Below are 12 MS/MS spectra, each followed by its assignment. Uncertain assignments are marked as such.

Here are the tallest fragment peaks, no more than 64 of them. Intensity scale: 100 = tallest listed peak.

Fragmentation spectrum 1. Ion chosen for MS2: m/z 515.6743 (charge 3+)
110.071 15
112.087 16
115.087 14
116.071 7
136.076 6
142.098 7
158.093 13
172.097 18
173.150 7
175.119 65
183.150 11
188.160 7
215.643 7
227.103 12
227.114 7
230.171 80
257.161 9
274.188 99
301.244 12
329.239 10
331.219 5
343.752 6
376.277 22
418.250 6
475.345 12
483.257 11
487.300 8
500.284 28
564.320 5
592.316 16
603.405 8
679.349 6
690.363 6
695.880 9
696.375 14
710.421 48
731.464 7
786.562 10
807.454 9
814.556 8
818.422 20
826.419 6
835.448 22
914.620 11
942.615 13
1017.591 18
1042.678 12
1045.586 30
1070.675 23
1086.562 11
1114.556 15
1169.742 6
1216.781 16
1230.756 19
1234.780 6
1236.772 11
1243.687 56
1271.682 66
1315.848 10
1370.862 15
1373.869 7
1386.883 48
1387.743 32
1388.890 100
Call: [TMT6plex]-VK[TMT6plex]QQQVK[TMT6plex]
Match probability: 90%
PTMs: a TMT 6/10/11-plex tag on the N-terminus, a TMT 6/10/11-plex tag on K2 and a TMT 6/10/11-plex tag on K7
Calculated monoisotopic mass: 1544.0018 Da
Protein's organism: Homo sapiens
Peak annotations:
230.171 tag ion
1070.675 b5
376.277 y1
1216.781 y6
942.615 b4
1042.678 a5
301.244 a1
475.345 y2
914.620 a4
786.562 a3
329.239 b1
603.405 y3
814.556 b3
731.464 y4
343.752 b2(2+)
1169.742 b6

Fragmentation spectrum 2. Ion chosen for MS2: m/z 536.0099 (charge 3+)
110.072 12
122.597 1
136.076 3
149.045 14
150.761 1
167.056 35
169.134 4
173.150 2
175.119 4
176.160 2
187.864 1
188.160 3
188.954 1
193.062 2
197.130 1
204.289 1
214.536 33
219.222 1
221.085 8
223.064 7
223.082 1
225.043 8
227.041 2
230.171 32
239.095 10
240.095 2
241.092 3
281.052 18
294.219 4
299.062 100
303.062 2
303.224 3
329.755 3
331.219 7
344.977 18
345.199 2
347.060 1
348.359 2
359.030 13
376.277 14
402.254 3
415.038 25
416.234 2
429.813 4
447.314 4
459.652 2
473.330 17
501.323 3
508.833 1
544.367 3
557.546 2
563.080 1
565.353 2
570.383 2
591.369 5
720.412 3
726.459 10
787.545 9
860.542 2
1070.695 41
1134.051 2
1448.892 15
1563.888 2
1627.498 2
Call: [TMT6plex]-K[TMT6plex]VTVENTK[TMT6plex]
Match probability: 90%
PTMs: a TMT 6/10/11-plex tag on the N-terminus, a TMT 6/10/11-plex tag on K1 and a TMT 6/10/11-plex tag on K8
Calculated monoisotopic mass: 1605.0070 Da
Protein's organism: Homo sapiens
Peak annotations:
230.171 tag ion
376.277 y1
787.545 b3
591.369 y3
294.219 b1(2+)
720.412 y4
565.353 b6(2+)

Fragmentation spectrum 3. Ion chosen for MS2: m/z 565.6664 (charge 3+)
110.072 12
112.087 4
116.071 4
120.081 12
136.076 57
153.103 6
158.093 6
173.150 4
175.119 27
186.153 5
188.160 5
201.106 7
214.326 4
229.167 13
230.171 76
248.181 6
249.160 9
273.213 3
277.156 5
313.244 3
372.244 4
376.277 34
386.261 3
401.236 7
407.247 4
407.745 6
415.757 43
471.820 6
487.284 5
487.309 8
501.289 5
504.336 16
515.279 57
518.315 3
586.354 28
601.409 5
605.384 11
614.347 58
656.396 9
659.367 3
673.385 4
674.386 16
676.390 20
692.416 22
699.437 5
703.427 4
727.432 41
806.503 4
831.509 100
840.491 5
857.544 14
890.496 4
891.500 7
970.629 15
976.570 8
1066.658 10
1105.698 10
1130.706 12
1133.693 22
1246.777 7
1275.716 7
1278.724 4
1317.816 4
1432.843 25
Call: [TMT6plex]-GNNVLYISTQK[TMT6plex]
Match probability: 99%
PTMs: a TMT 6/10/11-plex tag on the N-terminus and a TMT 6/10/11-plex tag on K11
Calculated monoisotopic mass: 1693.9769 Da
Protein's organism: Homo sapiens
Peak annotations:
230.171 tag ion
614.347 b4
515.279 b3
136.076 imm(Y)
727.432 b5
376.277 y1
586.354 a4
692.416 y4
504.336 y2
605.384 y3
487.309 y2-NH3
401.236 b2
487.284 a3
699.437 a5
890.496 b6

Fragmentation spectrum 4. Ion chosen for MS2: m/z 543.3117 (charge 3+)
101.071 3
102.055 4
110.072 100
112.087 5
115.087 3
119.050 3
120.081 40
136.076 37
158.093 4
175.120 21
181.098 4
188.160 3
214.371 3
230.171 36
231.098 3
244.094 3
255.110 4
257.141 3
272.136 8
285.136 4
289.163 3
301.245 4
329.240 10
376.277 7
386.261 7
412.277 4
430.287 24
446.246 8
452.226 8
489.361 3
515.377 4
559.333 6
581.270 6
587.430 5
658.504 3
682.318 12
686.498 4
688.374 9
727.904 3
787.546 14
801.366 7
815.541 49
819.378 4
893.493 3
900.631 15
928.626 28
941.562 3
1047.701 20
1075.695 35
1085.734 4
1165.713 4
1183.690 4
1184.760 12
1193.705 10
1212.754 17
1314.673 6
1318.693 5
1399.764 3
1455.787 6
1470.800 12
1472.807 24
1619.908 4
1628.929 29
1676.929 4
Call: [TMT6plex]-SELEFK[TMT6plex]FNR
Match probability: 90%
PTMs: a TMT 6/10/11-plex tag on the N-terminus and a TMT 6/10/11-plex tag on K6
Calculated monoisotopic mass: 1626.9135 Da
Protein's organism: Homo sapiens
Peak annotations:
120.081 imm(F)
230.171 tag ion
175.120 y1
688.374 b4
446.246 b2
272.136 y2-NH3
559.333 b3
112.087 imm(R-NH3)
158.093 y1-NH3
102.055 imm(E)
289.163 y2

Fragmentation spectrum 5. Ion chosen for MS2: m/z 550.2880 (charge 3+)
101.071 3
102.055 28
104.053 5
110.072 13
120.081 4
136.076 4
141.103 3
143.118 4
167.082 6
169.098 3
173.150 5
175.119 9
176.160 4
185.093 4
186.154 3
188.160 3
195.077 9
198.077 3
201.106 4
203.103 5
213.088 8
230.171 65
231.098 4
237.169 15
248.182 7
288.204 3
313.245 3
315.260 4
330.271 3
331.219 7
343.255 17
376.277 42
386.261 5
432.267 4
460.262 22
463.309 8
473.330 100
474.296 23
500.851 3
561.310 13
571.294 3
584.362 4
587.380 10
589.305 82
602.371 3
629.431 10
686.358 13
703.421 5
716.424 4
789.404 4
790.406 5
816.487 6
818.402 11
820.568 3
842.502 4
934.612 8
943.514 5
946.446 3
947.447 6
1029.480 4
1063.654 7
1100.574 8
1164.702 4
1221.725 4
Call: [TMT6plex]-TEEPMETEPK[TMT6plex]
Match probability: 99%
PTMs: a TMT 6/10/11-plex tag on the N-terminus and a TMT 6/10/11-plex tag on K10
Calculated monoisotopic mass: 1647.8431 Da
Protein's organism: Homo sapiens
Peak annotations:
473.330 y2
589.305 b3
230.171 tag ion
376.277 y1
102.055 imm(E)
460.262 b2
237.169 y2(2+)
561.310 a3
686.358 b4
213.088 ET-H2O internal
331.219 b1
104.053 imm(M)
203.103 ET-CO internal
703.421 y4
1029.480 b7-H2O
584.362 y3-H2O
231.098 ET internal
432.267 a2
602.371 y3
571.294 b3-H2O
946.446 b6

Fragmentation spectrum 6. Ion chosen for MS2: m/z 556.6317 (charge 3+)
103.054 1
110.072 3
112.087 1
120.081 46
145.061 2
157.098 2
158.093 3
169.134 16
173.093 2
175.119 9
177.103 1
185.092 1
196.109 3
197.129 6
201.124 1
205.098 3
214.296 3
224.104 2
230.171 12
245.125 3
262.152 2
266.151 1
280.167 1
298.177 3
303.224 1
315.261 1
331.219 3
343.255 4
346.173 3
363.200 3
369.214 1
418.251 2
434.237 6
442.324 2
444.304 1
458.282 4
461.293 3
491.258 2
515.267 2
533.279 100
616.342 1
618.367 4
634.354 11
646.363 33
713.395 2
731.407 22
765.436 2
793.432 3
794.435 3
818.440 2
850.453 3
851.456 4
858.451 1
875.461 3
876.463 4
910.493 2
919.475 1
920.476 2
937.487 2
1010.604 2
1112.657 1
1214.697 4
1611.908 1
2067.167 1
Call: [TMT6plex]-TSDIFGSPVTATSR
Match probability: 99%
PTMs: a TMT 6/10/11-plex tag on the N-terminus
Calculated monoisotopic mass: 1666.8729 Da
Protein's organism: Homo sapiens
Peak annotations:
533.279 b3
120.081 imm(F)
646.363 b4
731.407 y7
169.134 PV-CO internal
230.171 tag ion
634.354 y6
175.119 y1
434.237 y4
197.129 PV internal
618.367 a4
875.461 y9
850.453 b6
245.125 y2-NH3
346.173 y3-NH3
363.200 y3
331.219 b1
298.177 PVT internal
793.432 b5
205.098 FG internal
158.093 y1-NH3
418.251 b2
713.395 y7-H2O
765.436 a5
262.152 y2
937.487 b7
818.440 y8
173.093 TA internal
157.098 SP-CO internal
515.267 b3-H2O
145.061 GS internal
919.475 b7-H2O
280.167 PVT-H2O internal
112.087 imm(R-NH3)
201.124 VT internal
185.092 SP internal
369.214 PVTA internal
303.224 a1
177.103 FG-CO internal
616.342 y6-H2O

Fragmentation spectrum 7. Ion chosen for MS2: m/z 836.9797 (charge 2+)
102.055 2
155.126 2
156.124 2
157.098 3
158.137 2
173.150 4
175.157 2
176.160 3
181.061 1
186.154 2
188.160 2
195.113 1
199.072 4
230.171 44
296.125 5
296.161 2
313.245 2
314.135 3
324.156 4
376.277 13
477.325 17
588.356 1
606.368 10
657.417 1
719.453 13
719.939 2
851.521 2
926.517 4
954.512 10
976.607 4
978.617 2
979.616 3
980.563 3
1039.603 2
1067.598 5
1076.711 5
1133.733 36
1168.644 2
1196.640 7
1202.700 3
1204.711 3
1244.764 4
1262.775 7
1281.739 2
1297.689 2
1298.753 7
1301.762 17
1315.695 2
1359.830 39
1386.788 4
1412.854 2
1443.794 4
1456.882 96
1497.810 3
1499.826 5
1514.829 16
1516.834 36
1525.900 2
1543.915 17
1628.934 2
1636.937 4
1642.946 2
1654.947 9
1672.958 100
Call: [Acetyl]-SSPPEGK[TMT6plex]LETK[TMT6plex]
Match probability: 99%
PTMs: acetylation on the N-terminus, a TMT 6/10/11-plex tag on K7 and a TMT 6/10/11-plex tag on K11
Calculated monoisotopic mass: 1671.9449 Da
Protein's organism: Homo sapiens
Peak annotations:
1672.958 precursor
1456.882 y9
230.171 tag ion
1359.830 y8
1133.733 y6
1543.915 y10
477.325 y2
719.453 y4
376.277 y1
606.368 y3
954.512 b7
1196.640 b9
1262.775 y7
296.125 b3-H2O
1067.598 b8
1076.711 y5
199.072 b2-H2O
324.156 PPE internal
1244.764 y7-H2O
926.517 a7
314.135 b3
719.939 y9-H2O(2+)
102.055 a1
851.521 PPEGK[TMT6plex]L internal
1039.603 a8
1525.900 y10-H2O
1297.689 b10
1168.644 a9
657.417 EGK[TMT6plex]L internal
195.113 PP internal
588.356 y3-H2O

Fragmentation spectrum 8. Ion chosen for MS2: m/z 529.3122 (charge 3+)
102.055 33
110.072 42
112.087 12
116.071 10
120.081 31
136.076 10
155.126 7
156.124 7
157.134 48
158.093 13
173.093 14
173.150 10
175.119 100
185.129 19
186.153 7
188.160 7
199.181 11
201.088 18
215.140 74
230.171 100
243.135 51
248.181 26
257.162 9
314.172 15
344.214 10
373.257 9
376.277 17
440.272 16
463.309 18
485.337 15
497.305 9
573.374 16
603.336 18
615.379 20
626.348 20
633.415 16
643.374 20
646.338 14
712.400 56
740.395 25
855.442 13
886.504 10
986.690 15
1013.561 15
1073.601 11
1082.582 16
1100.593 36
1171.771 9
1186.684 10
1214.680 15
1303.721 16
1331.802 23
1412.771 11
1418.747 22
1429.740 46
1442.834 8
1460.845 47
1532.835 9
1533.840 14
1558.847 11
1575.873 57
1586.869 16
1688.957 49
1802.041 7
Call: [TMT6plex]-RQELEQSLVVR
Match probability: 98%
PTMs: a TMT 6/10/11-plex tag on the N-terminus
Calculated monoisotopic mass: 1584.9150 Da
Protein's organism: Homo sapiens
Peak annotations:
175.119 y1
230.171 tag ion
1100.593 b7
102.055 imm(E)
615.379 a3
643.374 b3
626.348 b3-NH3
573.374 y5
1082.582 b7-H2O
1013.561 b6
158.093 y1-NH3
112.087 imm(R-NH3)
257.162 y2-NH3
497.305 b2-NH3
373.257 y3

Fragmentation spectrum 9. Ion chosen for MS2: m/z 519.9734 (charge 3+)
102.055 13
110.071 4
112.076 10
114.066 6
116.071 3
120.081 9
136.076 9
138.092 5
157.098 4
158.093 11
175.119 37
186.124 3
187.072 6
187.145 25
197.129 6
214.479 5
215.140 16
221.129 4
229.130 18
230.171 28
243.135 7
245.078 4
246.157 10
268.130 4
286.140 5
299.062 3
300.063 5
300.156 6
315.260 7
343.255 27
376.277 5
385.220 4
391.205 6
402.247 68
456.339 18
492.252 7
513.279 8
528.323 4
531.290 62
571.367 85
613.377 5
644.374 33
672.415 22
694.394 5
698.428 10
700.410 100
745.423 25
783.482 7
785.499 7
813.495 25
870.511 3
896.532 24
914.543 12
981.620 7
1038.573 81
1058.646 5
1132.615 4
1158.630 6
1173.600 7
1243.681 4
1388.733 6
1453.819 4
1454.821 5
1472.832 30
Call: [TMT6plex]-LLDELTLEGVAR
Match probability: 99%
PTMs: a TMT 6/10/11-plex tag on the N-terminus
Calculated monoisotopic mass: 1556.8977 Da
Protein's organism: Homo sapiens
Peak annotations:
700.410 b4
571.367 b3
402.247 y4
531.290 y5
175.119 y1
644.374 y6
230.171 tag ion
343.255 b1
745.423 y7
187.145 LT-CO internal
813.495 b5
896.532 b6-H2O
672.415 a4
229.130 y2-NH3
456.339 b2
215.140 LT internal
102.055 imm(E)
914.543 b6
158.093 y1-NH3
246.157 y2
513.279 y5-H2O
315.260 a1
243.135 EL internal
785.499 a5
300.156 LEG internal
197.129 LT-H2O internal
187.072 EG internal
286.140 EGV internal
157.098 GV internal
245.078 DE internal
385.220 y4-NH3
268.130 EGV-H2O internal

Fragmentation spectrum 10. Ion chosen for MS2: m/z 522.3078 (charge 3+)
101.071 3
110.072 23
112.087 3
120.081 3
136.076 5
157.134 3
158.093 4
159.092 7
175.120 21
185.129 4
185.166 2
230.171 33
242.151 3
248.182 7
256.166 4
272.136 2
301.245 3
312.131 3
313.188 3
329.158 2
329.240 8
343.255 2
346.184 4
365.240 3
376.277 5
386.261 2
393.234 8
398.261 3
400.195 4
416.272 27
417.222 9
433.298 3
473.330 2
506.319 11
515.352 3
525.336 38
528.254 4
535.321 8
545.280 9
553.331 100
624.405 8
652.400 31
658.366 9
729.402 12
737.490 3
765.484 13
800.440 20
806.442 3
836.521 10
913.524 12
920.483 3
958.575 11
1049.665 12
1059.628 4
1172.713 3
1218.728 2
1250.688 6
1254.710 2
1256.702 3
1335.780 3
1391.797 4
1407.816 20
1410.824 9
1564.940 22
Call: [TMT6plex]-VSHVLAALQAGNR
Match probability: 99%
PTMs: a TMT 6/10/11-plex tag on the N-terminus
Calculated monoisotopic mass: 1563.9048 Da
Protein's organism: Homo sapiens
Peak annotations:
553.331 b3
525.336 a3
230.171 tag ion
652.400 b4
416.272 b2
110.072 imm(H)
175.120 y1
800.440 y8
765.484 b5
913.524 y9
729.402 y7
836.521 b6
658.366 y6
545.280 y5
417.222 y4
329.240 b1
535.321 b3-H2O
624.405 a4
158.093 y1-NH3
528.254 y5-NH3
400.195 y4-NH3
346.184 y3
256.166 LAA internal
185.129 LA internal
112.087 imm(R-NH3)
398.261 b2-H2O
101.071 imm(Q)
157.134 LA-CO internal
301.245 a1
737.490 a5
242.151 LQ internal
313.188 ALQ internal
272.136 y2-NH3
329.158 y3-NH3

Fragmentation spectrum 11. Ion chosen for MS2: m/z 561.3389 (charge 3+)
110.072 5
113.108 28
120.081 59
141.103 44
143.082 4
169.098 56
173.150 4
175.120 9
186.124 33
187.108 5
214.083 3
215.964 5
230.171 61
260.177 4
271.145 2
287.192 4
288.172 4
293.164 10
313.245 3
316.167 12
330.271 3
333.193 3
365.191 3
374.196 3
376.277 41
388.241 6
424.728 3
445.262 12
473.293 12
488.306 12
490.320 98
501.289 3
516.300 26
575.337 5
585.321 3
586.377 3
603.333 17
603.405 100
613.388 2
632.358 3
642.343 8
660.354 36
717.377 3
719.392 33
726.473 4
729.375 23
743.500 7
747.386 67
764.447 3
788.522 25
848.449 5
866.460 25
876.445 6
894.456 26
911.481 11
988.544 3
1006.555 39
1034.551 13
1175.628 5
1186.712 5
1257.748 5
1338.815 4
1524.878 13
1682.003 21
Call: [TMT6plex]-EEVK[TMT6plex]LEAHIR
Match probability: 55%
Peak annotations:
230.171 tag ion
1682.003 precursor
175.120 y1
1257.748 b7
110.072 imm(H)
1186.712 b6

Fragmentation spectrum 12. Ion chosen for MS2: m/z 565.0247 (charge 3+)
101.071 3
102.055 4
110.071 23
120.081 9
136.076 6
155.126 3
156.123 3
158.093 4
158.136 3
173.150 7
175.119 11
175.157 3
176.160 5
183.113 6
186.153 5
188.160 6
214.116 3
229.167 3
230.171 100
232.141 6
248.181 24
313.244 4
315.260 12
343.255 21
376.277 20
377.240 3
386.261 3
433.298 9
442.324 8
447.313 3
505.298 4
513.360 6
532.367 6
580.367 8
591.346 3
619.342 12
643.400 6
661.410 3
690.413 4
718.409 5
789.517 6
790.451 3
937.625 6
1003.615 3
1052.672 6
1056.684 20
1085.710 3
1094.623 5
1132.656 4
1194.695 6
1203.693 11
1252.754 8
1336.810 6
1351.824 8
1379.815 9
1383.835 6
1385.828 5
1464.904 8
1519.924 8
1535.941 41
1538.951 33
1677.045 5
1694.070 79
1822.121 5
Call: [TMT6plex]-LVAENK[TMT6plex]FGK[TMT6plex]
Match probability: 90%
PTMs: a TMT 6/10/11-plex tag on the N-terminus, a TMT 6/10/11-plex tag on K6 and a TMT 6/10/11-plex tag on K9
Calculated monoisotopic mass: 1692.0543 Da
Protein's organism: Homo sapiens
Peak annotations:
230.171 tag ion
343.255 b1
376.277 y1
315.260 a1
120.081 imm(F)
433.298 y2
442.324 b2
580.367 y3
937.625 y4
513.360 b3
102.055 imm(E)

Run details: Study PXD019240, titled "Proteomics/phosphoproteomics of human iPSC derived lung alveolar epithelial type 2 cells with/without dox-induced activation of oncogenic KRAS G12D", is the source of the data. The sample is from Homo sapiens. Protein digestion was performed with trypsin. MS used: Q Exactive HF-X. Charge deconvolution was applied to those fragments whose charge was readable.